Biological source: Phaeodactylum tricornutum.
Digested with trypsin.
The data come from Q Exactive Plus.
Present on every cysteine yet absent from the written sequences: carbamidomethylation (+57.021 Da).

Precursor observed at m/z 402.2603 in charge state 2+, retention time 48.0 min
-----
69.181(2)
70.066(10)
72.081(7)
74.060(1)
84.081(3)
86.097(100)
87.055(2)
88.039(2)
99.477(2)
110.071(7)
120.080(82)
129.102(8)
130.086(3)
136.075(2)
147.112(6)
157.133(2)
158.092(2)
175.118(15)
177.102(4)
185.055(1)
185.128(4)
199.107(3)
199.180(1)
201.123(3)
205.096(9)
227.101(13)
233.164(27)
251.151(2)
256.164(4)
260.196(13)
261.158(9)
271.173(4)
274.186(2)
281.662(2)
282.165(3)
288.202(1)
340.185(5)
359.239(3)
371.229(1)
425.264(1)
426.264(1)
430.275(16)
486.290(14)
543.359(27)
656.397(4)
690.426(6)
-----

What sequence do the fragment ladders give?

Precursor m/z 402.2603 at 2+ works out to 802.506 Da neutral mass.

Series: y; read from: C-terminus; start: water plus a proton (19.018):
y1 175.118: +156.100 = R
y2 288.202: +113.084 = L/I
y3 359.239: +71.037 = A
y4 430.275: +71.036 = A
y5 543.359: +113.084 = L/I
y6 690.426: +147.067 = F
Intact peptide (MH+) less the final y ion: 113.09 = L/I

The matching peptide is LFIAALR; 802.507 Da is its calculated mass. The steps do not tell L from I, so the letters chosen there are not shown by the ladders.

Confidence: 99%
Fragment annotation: 86.10 -> imm(L/I); 120.08 -> imm(F); 233.16 -> a2; 543.36 -> y5; 430.28 -> y4; 175.12 -> y1; 261.16 -> b2; 690.43 -> y6; 256.16 -> int. IAA; 271.17 -> y2-NH3; 185.13 -> int. IA; 359.24 -> y3; 158.09 -> y1-NH3; 157.13 -> int. IA-CO; 288.20 -> y2